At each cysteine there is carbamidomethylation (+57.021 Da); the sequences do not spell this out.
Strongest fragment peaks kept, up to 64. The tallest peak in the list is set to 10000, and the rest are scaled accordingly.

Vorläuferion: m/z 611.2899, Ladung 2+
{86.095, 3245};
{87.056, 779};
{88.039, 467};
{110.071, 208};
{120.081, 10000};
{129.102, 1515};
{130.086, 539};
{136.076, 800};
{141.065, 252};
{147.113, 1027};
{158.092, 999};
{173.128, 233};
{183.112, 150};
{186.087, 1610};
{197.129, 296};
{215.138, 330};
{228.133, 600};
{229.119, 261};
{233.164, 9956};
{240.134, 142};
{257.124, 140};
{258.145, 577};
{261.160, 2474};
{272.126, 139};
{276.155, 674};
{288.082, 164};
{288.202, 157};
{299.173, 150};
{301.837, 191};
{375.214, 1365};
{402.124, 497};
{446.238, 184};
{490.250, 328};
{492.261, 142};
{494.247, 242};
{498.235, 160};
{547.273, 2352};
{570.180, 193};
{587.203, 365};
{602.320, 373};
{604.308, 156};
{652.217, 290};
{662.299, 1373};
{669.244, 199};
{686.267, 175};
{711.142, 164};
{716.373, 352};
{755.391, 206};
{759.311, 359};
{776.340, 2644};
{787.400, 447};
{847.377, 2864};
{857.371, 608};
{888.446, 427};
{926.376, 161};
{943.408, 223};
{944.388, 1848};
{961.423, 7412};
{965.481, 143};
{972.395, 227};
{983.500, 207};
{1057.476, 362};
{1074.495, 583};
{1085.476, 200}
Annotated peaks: 86.095: imm L/I, 87.056: imm N, 88.039: imm D, 120.081: imm F, 129.102: y1-18, 130.086: y1-17, 147.113: y1, 158.092: int. NA-28, 186.087: int. NA, 228.133: int. LN, 229.119: int. VE, 233.164: a2, 258.145: y2-18, 261.160: b2, 272.126: int. GDV, 276.155: y2, 288.082: int. DGD, 299.173: int. LNA, 402.124: int. NDGD, 446.238: b4, 490.250: y4, 547.273: y5, 662.299: y6, 759.311: y7-17, 776.340: y7, 847.377: y8, 943.408: y9-18, 944.388: y9-17, 961.423: y9
Ranking:
  FLNANDGDVEK (prob. 0.99)
PTMs: none
Molecular formula: C52H80N14O20
Mass error: -1.7 ppm
Intensity explained: 84%
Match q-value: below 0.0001

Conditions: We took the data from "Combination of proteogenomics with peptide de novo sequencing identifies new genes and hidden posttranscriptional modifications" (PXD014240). The sample analysed here came from Sordaria macrospora. Sample conditions: strain: R19027 (wild type); genotype: wild type; genome: PRJNA391581; material: mycelium; time: 7 days; medium: BMM liquid medium; method: trypsin digestion, pH 8. The digest was prepared with trypsin.